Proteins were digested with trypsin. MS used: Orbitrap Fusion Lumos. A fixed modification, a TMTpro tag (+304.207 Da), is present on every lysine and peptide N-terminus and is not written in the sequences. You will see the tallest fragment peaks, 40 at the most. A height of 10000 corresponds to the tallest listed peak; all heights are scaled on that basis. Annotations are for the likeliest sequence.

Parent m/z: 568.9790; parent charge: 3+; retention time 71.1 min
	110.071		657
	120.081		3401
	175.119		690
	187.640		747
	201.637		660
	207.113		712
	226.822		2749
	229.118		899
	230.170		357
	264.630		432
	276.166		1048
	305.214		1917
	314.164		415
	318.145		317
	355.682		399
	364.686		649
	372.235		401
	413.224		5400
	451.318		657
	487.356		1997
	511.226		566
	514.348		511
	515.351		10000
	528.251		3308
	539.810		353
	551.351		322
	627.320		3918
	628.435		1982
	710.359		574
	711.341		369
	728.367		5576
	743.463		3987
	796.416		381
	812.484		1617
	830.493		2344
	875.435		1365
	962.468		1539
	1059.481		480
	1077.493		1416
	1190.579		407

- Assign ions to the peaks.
  y1 175.119
y2 276.166
y3 413.224
y4 528.251
y4 2+ 264.630
y5 627.320
y5 2+ 314.164
y6 728.367
y6 2+ 364.686
y7 875.435
y8 962.468
y9 1077.493
y10 1190.579
b2 515.351
b3 628.435
b4 743.463
b5 830.493
y4-NH3 511.226
y6-H2O 710.359
y6-NH3 711.341
y6-H2O 2+ 355.682
y9-H2O 1059.481
b5-H2O 812.484
a2 487.356
LD internal 229.118
immonium H 110.071
immonium F 120.081
intact tag 305.214

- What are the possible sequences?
    PLLDSFTVDHTR (near certain, 99%)